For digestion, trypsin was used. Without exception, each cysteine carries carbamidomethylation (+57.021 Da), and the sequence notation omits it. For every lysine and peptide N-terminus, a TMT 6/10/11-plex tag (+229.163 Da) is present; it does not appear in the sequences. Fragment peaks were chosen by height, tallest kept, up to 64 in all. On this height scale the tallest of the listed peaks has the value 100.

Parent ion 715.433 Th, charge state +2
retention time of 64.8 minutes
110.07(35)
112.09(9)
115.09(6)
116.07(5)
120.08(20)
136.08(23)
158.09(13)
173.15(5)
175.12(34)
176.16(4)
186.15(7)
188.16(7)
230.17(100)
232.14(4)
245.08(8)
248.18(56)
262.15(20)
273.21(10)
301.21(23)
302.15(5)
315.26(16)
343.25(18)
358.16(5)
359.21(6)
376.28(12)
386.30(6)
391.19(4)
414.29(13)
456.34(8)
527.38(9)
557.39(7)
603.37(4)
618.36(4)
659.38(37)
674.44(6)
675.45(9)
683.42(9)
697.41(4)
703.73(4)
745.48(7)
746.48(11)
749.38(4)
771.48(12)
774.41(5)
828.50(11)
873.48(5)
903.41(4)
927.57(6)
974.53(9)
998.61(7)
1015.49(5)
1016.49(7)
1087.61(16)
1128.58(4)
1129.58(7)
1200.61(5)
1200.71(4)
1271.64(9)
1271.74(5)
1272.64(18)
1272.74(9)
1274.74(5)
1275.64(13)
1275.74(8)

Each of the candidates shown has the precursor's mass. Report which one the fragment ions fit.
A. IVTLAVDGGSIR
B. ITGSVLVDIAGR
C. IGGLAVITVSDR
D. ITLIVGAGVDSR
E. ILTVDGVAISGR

E, that is, ILTVDGVAISGR. The counts of b and y ions that match are 5 for A, 4 for B, 3 for C, 6 for D and 14 for E.

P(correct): 99%
Assignments: 112.09 is immonium R-NH3; 158.09 is y1-NH3; 175.12 is y1; 230.17 is cleaved tag; 232.14 is y2; 302.15 is y3-NH3; 315.26 is a1; 343.25 is b1; 456.34 is b2; 557.39 is b3; 659.38 is y7; 771.48 is b5; 774.41 is y8; 828.50 is b6; 873.48 is y9; 927.57 is b7; 974.53 is y10; 998.61 is b8; 1087.61 is y11
Probably mixed in: AILFAYEESR, 2+, precursor 714.39. Ions: 262.15 is y2; 391.19 is y3; 414.29 is b2; 527.38 is b3; 674.44 is b4; 745.48 is b5